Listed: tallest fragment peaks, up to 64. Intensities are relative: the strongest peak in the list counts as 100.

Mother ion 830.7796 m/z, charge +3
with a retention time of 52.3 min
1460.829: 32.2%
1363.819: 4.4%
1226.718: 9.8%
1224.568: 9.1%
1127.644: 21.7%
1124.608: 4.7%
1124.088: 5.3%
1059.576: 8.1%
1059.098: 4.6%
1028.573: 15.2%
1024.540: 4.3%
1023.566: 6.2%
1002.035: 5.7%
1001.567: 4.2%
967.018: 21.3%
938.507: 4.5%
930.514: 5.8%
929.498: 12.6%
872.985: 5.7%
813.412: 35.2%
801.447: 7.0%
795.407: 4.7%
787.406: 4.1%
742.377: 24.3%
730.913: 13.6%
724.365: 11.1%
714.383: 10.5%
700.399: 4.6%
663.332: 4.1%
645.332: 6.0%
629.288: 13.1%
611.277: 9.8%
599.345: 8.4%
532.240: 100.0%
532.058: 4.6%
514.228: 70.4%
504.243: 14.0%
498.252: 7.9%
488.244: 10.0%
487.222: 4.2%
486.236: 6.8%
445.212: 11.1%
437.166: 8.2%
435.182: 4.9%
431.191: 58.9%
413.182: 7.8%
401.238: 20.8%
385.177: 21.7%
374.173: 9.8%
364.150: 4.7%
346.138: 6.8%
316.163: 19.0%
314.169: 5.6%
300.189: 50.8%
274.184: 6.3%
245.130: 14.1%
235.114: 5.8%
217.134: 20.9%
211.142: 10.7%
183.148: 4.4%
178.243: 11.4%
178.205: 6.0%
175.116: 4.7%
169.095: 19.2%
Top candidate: MLEALGMGNLPHVVVQTTPVEVR
Probability: 99%
Matched intensity: 27% | Observed mass: 2489.317 Da
What each peak is:
175.116 y1
274.184 y2
599.345 y5
700.399 y6
801.447 y7
929.498 y8
1028.573 y9
1127.644 y10
1226.718 y11
1460.829 y13
730.913 y13++
872.985 y16++
938.507 y17++
967.018 y18++
1023.566 y19++
1059.098 y20++
245.130 b2
374.173 b3
445.212 b4
217.134 a2
314.169 internal LEA

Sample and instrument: organism=Pyropia haitanensis. Experimental condition: material: thalli; treatment: desiccation to 5% relative water content. Proteins were cut into peptides with trypsin. Fragmentation was carried out by HCD, with Orbitrap Fusion Lumos as the instrument.